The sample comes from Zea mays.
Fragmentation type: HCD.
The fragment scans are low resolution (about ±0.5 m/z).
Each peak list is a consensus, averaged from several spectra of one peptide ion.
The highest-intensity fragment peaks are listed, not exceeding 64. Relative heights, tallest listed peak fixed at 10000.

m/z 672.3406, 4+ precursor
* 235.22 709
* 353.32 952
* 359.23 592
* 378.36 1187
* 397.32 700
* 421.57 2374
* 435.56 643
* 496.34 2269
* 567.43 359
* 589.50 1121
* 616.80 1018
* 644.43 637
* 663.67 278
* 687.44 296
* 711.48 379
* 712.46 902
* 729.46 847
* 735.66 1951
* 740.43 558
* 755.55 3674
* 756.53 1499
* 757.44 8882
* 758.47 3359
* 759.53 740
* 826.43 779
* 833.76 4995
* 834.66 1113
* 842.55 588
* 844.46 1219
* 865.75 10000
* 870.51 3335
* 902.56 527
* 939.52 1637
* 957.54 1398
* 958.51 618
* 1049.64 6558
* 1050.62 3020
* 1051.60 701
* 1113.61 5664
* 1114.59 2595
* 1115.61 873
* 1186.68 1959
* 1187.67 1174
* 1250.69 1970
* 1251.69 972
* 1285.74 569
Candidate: ATDHAFNISPVALVHPNM(+15.99)PPTSTPR - good, 90%
Share of listed intensity explained: 59%
Backbone bonds with an ion: 8 of 24
Identified fragments: [(755.55, "y7"), (378.36, "y7++"), (902.56, "y8 +M(+15.99)"), (1113.61, "y10 +PN"), (1250.69, "y11 +H"), (865.75, "y16++"), (496.34, "b5"), (757.44, "b7 +FN"), (870.51, "b8 +I"), (957.54, "b9 +S"), (740.43, "b7-NH3"), (939.52, "b9-H2O"), (397.32, "a4"), (729.46, "a7"), (842.55, "a8"), (756.53, "y7 iso1"), (758.47, "b7 iso1"), (958.51, "b9 iso1"), (1114.59, "y10 iso1"), (1251.69, "y11 iso1")]